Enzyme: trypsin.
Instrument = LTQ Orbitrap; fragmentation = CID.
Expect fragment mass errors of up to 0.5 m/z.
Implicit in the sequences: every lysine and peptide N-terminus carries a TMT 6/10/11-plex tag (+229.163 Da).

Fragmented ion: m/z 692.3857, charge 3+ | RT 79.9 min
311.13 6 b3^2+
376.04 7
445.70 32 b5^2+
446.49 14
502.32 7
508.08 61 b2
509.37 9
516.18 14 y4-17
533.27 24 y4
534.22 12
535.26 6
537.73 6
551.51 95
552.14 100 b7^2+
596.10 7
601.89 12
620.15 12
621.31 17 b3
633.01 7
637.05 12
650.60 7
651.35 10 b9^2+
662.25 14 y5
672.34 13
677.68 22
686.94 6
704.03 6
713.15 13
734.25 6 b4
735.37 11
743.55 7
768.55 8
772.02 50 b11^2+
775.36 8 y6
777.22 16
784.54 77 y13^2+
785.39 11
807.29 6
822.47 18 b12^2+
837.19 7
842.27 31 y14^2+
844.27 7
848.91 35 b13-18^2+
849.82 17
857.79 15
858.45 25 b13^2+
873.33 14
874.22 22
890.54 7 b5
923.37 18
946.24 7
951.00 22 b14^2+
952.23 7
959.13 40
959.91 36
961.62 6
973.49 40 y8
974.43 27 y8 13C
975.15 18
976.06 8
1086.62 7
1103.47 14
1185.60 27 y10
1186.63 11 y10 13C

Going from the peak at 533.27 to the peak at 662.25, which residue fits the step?
The two peaks differ by 128.98; this matches glutamate (E), residue mass 129.04.

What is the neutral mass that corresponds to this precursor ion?
2074.135 Da, obtained as 3 × (m/z − 1.00728).

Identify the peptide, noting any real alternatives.
- YDLLRPDVVLETAWR - 0.99

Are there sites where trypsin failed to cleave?
There are none.